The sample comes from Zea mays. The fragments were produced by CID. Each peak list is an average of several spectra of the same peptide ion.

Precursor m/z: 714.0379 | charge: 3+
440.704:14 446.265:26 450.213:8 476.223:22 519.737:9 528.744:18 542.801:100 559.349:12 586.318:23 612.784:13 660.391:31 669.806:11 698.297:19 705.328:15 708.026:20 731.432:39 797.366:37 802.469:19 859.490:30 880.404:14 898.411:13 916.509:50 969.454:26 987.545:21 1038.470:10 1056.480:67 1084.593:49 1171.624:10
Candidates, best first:
1. KPDDNGAVTASPAGGAATLGLTR: almost certain, 99%
Modified residues: none; Elemental formula: C89H150N28O33; Calculated monoisotopic mass: 2139.0920 Da; Explained intensity: 99%; Bond coverage: 13 of 22; Residues the ladder does not order: K1-A7, G20-R23
Peak labels: 446.265 (y4) | 559.349 (y5) | 660.391 (y6) | 731.432 (y7) | 802.469 (y8) | 859.490 (y9) | 916.509 (y10) | 987.545 (y11) | 1084.593 (y12) | 542.801 (y12^2) | 1171.624 (y13) | 586.318 (y13^2) | 698.297 (b7) | 797.366 (b8) | 898.411 (b9) | 969.454 (b10) | 1056.480 (b11) | 528.744 (b11^2) | 612.784 (b13^2) | 669.806 (b15^2) | 705.328 (b16^2) | 880.404 (b9-H2O) | 440.704 (b9-H2O^2) | 476.223 (b10-H2O^2) | 1038.470 (b11-H2O) | 519.737 (b11-H2O^2) | 708.026 (parent-H2O^3)